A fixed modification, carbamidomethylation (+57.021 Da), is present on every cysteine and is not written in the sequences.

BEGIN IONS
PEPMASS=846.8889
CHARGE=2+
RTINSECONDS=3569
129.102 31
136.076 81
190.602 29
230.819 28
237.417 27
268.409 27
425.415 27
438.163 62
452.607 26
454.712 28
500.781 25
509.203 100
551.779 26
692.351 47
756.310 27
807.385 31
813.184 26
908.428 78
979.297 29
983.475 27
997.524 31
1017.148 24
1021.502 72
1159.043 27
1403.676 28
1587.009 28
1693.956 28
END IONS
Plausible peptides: {"(pyro)-QYYAYLTDTQCKR": "high"}
Formula: C75H109N19O24S
Calculated mass: 1691.7614 Da
Error: +1.1 ppm
Backbone bonds with an ion: 6 of 12
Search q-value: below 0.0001
Order not fixed by the main ion series: Q1-Y3, T9-R13
Fragment ions:
- 136.08: imm(Y)
- 438.16: b3
- 454.71: y7 2+
- 509.20: b4
- 692.35: y5
- 807.39: y6
- 908.43: y7
- 1021.50: y8

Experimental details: Material from Mus musculus was analysed. Sample details: strain: CD-1 IGS. Peptides were generated by digestion with trypsin. Mass spectrometer: Orbitrap Fusion.